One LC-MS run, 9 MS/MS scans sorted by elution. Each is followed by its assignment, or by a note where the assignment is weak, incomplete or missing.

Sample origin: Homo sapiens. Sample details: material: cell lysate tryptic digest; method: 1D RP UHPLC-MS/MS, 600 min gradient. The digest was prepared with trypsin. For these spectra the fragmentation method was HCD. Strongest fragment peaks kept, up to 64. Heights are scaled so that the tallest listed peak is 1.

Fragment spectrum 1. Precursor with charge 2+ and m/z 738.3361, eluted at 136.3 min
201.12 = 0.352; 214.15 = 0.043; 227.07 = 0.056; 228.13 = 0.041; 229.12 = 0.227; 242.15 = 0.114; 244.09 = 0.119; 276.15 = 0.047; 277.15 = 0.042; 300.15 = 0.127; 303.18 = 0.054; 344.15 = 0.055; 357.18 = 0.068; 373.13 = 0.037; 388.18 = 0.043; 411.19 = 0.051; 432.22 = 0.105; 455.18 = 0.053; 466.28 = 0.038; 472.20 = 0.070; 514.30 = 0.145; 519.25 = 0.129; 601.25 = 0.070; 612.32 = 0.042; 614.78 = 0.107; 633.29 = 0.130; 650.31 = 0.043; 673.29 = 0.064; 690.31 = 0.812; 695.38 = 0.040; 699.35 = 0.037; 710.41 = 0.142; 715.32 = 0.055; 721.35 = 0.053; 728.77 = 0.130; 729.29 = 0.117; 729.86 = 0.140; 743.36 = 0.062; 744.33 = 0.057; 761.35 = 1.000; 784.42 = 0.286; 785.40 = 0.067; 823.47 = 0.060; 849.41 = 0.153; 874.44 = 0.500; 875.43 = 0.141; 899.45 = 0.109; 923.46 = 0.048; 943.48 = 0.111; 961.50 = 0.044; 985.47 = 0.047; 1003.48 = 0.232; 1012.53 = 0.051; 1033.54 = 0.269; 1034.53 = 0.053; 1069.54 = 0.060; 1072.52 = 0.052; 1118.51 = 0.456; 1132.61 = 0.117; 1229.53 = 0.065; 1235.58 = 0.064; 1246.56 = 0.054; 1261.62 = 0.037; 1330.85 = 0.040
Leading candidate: DLQDELAGNSEQR via the M+1 peak (prob. 0.90)
Intensity explained: 60%; Cleavages seen: 10 of 12
Peak identities:
- y7, 761.35
- y6, 690.31
- y8, 874.44
- y10, 1118.51
- a2, 201.12
- y9, 1003.48
- b2, 229.12
- y5, 633.29
- y4, 519.25
- internal-QD, 244.09
- internal-LQ, 242.15
- y11-H2O(2+), 614.78
- y3, 432.22
- b5, 601.25
- b4, 472.20
- b3, 357.18
- y11-NH3, 1229.53
- y6-NH3, 673.29
- y7-NH3, 744.33
- y11, 1246.56
- y2, 303.18
- b4-NH3, 455.18
- y9-H2O, 985.47
- internal-LQ-CO, 214.15
- internal-QDE, 373.13

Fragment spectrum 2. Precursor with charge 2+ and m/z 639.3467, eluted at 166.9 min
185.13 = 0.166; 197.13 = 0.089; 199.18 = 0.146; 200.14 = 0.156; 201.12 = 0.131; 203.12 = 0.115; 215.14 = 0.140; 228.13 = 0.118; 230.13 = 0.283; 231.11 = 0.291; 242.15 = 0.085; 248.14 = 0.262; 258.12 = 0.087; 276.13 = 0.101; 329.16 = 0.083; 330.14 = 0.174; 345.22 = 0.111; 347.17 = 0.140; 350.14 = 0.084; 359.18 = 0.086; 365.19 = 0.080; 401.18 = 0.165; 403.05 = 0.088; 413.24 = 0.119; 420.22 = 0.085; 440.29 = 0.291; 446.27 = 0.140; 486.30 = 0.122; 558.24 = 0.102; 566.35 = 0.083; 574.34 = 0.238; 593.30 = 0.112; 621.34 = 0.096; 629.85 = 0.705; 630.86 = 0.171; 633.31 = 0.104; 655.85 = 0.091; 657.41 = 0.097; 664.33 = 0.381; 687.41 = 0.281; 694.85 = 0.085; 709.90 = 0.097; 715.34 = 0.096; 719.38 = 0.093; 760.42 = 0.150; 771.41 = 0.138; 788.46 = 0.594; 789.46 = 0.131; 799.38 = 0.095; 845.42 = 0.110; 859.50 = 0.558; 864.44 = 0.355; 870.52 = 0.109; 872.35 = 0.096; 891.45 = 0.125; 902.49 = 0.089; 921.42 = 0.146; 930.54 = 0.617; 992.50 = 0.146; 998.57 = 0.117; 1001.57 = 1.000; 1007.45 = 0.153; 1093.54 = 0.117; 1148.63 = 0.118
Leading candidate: QFAAATIQTIGR via the M+1 peak (prob. 0.90)
Intensity explained: 48%; Cleavages seen: 8 of 11
Peak identities:
- y10, 1001.57
- precursor-H2O(2+), 629.85
- y9, 930.54
- y7, 788.46
- y8, 859.50
- y6, 687.41
- a2, 248.14
- y5, 574.34
- b3-NH3, 330.14
- b4-NH3, 401.18
- y4, 446.27
- internal-TI, 215.14
- b3, 347.17
- y11, 1148.63
- b2, 276.13
- internal-TI-H2O, 197.13
- b2-H2O, 258.12
- internal-IQ, 242.15
- b3-H2O, 329.16

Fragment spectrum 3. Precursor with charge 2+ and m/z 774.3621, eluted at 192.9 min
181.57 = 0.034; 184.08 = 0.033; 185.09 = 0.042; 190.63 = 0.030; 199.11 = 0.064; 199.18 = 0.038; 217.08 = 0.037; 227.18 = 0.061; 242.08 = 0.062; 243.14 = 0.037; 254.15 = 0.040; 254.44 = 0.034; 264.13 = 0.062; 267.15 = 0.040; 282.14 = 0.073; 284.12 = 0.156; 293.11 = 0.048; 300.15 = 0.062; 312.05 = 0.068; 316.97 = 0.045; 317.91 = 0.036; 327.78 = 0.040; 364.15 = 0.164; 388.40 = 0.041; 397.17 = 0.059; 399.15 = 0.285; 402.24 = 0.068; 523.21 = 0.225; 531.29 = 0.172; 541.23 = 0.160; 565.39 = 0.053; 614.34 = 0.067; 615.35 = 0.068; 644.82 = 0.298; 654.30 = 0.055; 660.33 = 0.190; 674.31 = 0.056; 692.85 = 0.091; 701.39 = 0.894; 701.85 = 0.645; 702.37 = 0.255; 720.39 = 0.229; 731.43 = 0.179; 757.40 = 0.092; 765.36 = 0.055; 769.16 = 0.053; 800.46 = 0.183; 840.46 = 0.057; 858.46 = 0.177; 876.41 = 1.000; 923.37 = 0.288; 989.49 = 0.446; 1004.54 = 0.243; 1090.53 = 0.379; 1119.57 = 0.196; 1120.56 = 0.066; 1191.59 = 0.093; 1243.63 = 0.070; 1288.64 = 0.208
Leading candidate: (+43.01)-TDPTTLTDEEINR (prob. 0.99)
Intensity explained: 37%; Cleavages seen: 8 of 12
Peak identities:
- y7, 876.41
- y8, 989.49
- y9, 1090.53
- y11(2+), 644.82
- y11, 1288.64
- y5, 660.33
- y4, 531.29
- b5-H2O, 541.23
- y10, 1191.59
- internal-PTT-H2O, 282.14
- y3, 402.24
- internal-PTT, 300.15
- b2-H2O, 242.08
- b6-H2O, 654.30
- precursor-H2O(2+), 765.36

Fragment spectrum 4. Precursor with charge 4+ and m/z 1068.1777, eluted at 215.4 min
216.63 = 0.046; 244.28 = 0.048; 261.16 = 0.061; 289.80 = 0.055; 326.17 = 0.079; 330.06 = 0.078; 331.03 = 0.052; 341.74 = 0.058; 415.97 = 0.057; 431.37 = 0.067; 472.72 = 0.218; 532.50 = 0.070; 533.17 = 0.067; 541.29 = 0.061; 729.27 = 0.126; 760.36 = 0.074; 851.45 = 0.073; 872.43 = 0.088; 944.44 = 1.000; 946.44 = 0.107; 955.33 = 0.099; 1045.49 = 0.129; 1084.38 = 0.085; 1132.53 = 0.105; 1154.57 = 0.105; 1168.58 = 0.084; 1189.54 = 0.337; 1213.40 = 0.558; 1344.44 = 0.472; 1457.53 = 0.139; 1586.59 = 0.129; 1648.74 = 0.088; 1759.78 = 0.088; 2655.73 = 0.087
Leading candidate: DLHDDDEDEEMLETADGESMNTEESNQGSTPSDQQQNK via the M+1 peak (prob. 0.75); or DLHDDDEDEEMLETADGESMN(+0.98)TEESNQGSTPSDQQQNK (prob. 0.05); or DLHDDDEDEEMLETADGESMNTEESN(+0.98)QGSTPSDQQQNK (prob. 0.05)
Peak identities for the first candidate:
- y8, 944.44
- b10, 1213.40
- b11, 1344.44
- y11, 1189.54
- y8(2+), 472.72
- b12, 1457.53
- y9, 1045.49
- b13, 1586.59
- b12(2+), 729.27
- y10, 1132.53
- b8, 955.33
- b9, 1084.38
- y6, 760.36
- y2, 261.16

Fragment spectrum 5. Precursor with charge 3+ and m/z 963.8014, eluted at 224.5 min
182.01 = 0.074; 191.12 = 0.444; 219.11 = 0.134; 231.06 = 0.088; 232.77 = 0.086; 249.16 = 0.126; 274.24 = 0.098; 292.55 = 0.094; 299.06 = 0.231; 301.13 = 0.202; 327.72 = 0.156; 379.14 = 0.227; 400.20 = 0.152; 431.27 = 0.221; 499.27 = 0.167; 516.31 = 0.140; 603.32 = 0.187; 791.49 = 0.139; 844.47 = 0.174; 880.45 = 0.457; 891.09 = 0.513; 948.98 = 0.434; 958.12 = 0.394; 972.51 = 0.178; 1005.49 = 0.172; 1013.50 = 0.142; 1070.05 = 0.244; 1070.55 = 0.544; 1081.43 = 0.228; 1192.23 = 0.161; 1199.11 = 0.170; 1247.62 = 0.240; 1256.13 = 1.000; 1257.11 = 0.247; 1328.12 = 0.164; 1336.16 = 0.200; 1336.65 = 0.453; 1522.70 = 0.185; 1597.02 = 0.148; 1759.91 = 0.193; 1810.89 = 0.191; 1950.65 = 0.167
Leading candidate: FAC(+57.02)N(+0.98)GTVIEHPEYGEVIQLQGDQRK (prob. 0.90)
Intensity explained: 64%; Cleavages seen: 10 of 24
Peak identities:
- y22(2+), 1256.13
- y18(2+) iso1, 1070.55
- y23(3+), 891.09
- y15(2+), 880.45
- y23(2+) iso1, 1336.65
- a2, 191.12
- y16(2+), 948.98
- precursor-NH3(3+), 958.12
- y18(2+), 1070.05
- y22-NH3(2+), 1247.62
- b3, 379.14
- y3, 431.27
- y23(2+), 1336.16
- y15, 1759.91
- y5, 603.32
- y8, 972.51
- y7, 844.47
- y17(2+), 1013.50
- b2, 219.11

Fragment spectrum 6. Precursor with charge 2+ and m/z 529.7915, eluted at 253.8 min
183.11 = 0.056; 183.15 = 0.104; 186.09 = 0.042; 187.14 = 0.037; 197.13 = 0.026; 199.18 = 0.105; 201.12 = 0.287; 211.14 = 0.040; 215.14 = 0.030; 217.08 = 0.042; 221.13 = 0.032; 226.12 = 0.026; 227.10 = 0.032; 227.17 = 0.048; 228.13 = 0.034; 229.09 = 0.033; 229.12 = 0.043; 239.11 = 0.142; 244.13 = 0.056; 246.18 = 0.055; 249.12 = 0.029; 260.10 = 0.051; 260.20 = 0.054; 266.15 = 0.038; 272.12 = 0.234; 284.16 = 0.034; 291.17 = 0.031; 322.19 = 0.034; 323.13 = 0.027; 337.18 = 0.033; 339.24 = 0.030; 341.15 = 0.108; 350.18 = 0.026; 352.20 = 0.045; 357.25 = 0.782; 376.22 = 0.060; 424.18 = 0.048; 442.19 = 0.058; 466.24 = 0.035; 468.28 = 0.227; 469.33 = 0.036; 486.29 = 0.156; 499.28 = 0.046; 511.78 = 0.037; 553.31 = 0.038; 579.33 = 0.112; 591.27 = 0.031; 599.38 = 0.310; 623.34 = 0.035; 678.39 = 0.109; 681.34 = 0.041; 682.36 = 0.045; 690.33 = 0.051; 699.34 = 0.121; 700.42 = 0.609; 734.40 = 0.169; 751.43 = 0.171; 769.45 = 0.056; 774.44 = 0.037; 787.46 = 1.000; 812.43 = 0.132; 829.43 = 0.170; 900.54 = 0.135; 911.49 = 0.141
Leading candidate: (+43.01)-DISTLEPLK (prob. 0.70); or (+43.01)-DLSTIEPLK (prob. 0.30)
Leucine and isoleucine cannot be told apart here.
Peak identities for the first candidate:
- y7, 787.46
- y3, 357.25
- y6, 700.42
- y5, 599.38
- internal-IS, 201.12
- b2, 272.12
- y4-H2O, 468.28
- y4, 486.29
- y8, 900.54
- b3-H2O, 341.15
- internal-PL-CO, 183.15
- b4-H2O, 442.19
- y7-H2O, 769.45
- internal-IS-H2O, 183.11
- a2, 244.13
- y2, 260.20
- internal-PL, 211.14
- internal-TL-CO, 187.14
- internal-EP, 227.10
- y3-H2O, 339.24
- internal-TL, 215.14
- internal-TL-H2O, 197.13

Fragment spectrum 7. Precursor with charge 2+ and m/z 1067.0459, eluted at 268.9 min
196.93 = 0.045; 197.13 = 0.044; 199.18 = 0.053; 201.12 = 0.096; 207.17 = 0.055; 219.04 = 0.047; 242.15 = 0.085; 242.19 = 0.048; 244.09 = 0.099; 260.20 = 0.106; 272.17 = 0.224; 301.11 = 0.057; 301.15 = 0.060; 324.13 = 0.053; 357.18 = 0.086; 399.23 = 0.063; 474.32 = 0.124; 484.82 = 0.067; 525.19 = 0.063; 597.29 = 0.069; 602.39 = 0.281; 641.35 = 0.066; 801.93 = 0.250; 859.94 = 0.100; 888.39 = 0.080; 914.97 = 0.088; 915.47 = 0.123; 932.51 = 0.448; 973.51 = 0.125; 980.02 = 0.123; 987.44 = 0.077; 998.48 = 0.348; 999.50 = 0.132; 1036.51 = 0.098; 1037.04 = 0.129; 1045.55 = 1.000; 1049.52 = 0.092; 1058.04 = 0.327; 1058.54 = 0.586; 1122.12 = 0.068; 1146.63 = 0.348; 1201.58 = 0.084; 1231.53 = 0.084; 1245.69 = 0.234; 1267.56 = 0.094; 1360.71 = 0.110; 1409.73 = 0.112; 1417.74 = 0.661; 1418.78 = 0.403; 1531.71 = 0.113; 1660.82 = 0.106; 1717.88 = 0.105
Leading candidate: (+43.01)-MIQDGKGDVTITNDGATILK (prob. 0.99)
Intensity explained: 56%; Cleavages seen: 11 of 19
Peak identities:
- y14, 1417.74
- precursor-NH3(2+), 1058.54
- y9, 932.51
- y11, 1146.63
- precursor-H2O(2+), 1058.04
- y6, 602.39
- y16(2+), 801.93
- y12, 1245.69
- y4, 474.32
- y9-NH3, 915.47
- y19(2+), 980.02
- b14, 1531.71
- y13, 1360.71
- y2, 260.20
- y17, 1717.88
- internal-QD, 244.09
- internal-VT, 201.12
- y18-NH3(2+), 914.97
- internal-IQD, 357.18
- internal-IQ, 242.15
- b11, 1201.58
- b8, 888.39
- b9, 987.44
- internal-DGK, 301.15
- internal-QDG, 301.11

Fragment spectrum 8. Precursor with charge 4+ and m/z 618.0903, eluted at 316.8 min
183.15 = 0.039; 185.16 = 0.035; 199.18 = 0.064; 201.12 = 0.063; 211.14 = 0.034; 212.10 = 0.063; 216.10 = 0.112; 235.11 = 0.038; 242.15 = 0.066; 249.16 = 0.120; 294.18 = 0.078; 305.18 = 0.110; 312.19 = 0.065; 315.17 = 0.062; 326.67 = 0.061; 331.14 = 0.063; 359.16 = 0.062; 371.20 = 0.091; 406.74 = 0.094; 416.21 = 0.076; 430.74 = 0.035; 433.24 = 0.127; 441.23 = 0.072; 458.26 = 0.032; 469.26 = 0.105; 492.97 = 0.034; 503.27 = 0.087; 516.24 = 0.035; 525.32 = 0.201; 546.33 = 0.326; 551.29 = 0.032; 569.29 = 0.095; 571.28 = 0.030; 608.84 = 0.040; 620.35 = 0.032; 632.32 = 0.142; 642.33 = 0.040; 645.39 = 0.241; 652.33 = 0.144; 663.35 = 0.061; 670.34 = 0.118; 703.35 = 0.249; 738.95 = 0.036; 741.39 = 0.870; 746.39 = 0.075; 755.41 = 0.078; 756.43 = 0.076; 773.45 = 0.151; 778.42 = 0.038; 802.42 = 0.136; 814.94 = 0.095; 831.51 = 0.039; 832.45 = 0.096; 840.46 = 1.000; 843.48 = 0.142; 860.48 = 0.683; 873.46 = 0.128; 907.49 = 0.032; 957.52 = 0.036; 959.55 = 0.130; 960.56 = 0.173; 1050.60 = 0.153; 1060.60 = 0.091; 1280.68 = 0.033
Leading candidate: VALRGEDVPLTEQTVSQVLQSAK via the M+1 peak (prob. 0.90)
Intensity explained: 72%; Cleavages seen: 14 of 22
Peak identities:
- b8, 840.46
- b7, 741.39
- y8, 860.48
- y5, 546.33
- y6, 645.39
- y9 iso1, 960.56
- b10, 1050.60
- y7, 773.45
- y9, 959.55
- y4, 433.24
- b5(2+), 249.16
- internal-PLTEQT, 670.34
- internal-SQ, 216.10
- y3, 305.18
- b9(2+), 469.26
- y15(2+), 814.94
- internal-PLTEQ, 569.29
- b7(2+), 371.20
- y10, 1060.60
- b14(2+), 755.41
- internal-PLT-H2O, 294.18
- y4-NH3, 416.21
- y7-NH3, 756.43
- b14-H2O(2+), 746.39
- internal-PLTE, 441.23
- internal-LQ, 242.15
- internal-PLT, 312.19
- y2-NH3, 201.12
- internal-TEQ, 359.16
- internal-VSQ, 315.17
- internal-PL-CO, 183.15
- y8(2+), 430.74
- internal-PL, 211.14
- b12, 1280.68

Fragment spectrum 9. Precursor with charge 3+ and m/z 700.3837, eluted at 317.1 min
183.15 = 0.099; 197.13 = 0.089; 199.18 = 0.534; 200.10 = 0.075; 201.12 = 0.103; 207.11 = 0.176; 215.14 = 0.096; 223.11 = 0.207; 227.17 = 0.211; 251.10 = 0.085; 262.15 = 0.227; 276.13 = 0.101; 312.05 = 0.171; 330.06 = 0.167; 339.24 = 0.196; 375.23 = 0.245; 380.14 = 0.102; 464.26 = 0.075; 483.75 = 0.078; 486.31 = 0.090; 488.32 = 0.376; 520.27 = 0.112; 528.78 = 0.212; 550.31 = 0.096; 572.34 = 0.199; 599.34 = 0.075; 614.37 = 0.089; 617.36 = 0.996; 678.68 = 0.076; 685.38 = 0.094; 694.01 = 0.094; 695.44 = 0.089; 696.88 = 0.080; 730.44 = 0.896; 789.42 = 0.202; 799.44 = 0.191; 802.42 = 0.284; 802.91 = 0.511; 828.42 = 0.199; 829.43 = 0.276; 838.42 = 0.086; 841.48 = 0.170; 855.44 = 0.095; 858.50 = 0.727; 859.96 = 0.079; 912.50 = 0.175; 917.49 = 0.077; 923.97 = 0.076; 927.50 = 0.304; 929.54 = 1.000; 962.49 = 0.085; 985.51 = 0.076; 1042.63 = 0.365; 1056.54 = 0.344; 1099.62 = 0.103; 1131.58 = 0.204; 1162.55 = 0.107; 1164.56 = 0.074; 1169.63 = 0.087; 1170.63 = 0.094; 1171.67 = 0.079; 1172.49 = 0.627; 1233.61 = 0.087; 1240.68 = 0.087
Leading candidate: KPIFQANQELAQLELISR via the M+1 peak (prob. 0.90)
Intensity explained: 59%; Cleavages seen: 13 of 17
Peak identities:
- y8, 929.54
- y5, 617.36
- y6, 730.44
- y7, 858.50
- internal-LI-CO, 199.18
- y4, 488.32
- y9, 1042.63
- b9, 1056.54
- b8, 927.50
- y3, 375.23
- y2, 262.15
- b9(2+), 528.78
- internal-LI, 227.17
- b3, 339.24
- b7, 799.44
- y7-NH3, 841.48
- b9-NH3(2+), 520.27
- internal-IS, 201.12
- internal-FQ, 276.13
- b4, 486.31
- b5, 614.37
- b10, 1169.63
- b11, 1240.68
- y10, 1171.67
- b8(2+), 464.26
- internal-QA, 200.10
- y5-H2O, 599.34